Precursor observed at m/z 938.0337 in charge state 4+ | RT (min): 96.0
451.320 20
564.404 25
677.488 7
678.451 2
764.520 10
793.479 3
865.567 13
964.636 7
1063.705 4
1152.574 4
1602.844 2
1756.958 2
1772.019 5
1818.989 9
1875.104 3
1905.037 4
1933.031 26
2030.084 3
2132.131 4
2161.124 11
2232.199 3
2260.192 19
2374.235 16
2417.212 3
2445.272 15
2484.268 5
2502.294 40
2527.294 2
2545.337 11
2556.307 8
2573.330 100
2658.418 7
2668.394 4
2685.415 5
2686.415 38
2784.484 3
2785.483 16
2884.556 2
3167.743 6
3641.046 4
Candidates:
#1 (+304.21)-LFLN(+0.98)EDDK(+304.21)PHNPMVNAGAIVVTSLIK(+304.21) (confidence 99%)
Molecular formula: C151[13C]21H281N35[15N]6O48S
Monoisotopic mass: 3748.1055 Da
Bond coverage: 19 of 25
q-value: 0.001
Protein: Glutaminase kidney isoform, mitochondrial (Gls, P13264)
Order not shown by the fragments: L1-L3, E5-D7, K8-H10
Ions assigned:
| m/z | ion |
|---|---|
| 451.320 | y1 |
| 564.404 | y2 |
| 677.488 | y3 |
| 764.520 | y4 |
| 865.567 | y5 |
| 964.636 | y6 |
| 1063.705 | y7 |
| 678.451 | b3 |
| 793.479 | b4 |
| 1152.574 | b7 |
| 1818.989 | b10 |
| 1933.031 | b11 |
| 2030.084 | b12 |
| 2161.124 | b13 |
| 2260.192 | b14 |
| 2374.235 | b15 |
| 2445.272 | b16 |
| 2502.294 | b17 |
| 2573.330 | b18 |
| 2686.415 | b19 |
| 2785.483 | b20 |
| 2884.556 | b21 |
| 2484.268 | b17-H2O |
| 2556.307 | b18-NH3 |
| 2668.394 | b19-H2O |
| 1905.037 | a11 |
| 2232.199 | a14 |
| 2545.337 | a18 |
| 2658.418 | a19 |

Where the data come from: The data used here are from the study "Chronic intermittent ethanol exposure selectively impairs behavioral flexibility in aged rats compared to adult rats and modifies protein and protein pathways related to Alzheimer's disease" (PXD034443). The sample was sourced from Rattus norvegicus. Sample details: material: hippocampus; time: young adult (8 weeks old at start); tmt mix: ethanol gavage and water gavage rats; fraction: 17. Enzymatic digestion was performed using trypsin. Spectra from Q Exactive HF.